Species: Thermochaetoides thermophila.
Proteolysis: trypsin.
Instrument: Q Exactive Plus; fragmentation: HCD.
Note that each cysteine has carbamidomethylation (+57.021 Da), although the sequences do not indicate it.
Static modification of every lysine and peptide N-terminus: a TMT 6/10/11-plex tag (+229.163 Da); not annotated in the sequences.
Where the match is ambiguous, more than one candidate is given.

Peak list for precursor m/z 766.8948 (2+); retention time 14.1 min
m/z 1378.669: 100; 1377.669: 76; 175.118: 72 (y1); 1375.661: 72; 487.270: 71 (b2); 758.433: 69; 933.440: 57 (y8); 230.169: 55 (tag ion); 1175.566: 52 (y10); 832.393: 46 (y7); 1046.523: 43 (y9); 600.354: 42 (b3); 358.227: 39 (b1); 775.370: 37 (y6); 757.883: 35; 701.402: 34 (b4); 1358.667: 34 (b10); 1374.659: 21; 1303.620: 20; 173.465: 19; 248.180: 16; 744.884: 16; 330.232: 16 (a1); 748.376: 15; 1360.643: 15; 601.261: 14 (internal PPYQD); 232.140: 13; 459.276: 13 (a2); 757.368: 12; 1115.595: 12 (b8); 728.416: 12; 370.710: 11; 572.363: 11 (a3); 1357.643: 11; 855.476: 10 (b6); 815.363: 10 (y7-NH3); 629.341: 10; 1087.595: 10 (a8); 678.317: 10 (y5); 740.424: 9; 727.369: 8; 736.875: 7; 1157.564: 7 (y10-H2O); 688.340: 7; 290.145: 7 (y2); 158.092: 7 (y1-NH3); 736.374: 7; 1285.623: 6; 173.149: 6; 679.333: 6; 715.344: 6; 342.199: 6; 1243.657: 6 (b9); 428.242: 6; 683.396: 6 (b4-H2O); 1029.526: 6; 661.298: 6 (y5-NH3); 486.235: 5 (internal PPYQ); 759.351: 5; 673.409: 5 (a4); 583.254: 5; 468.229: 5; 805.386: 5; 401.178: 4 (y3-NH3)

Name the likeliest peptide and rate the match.
QEITGPPYQDR (99%)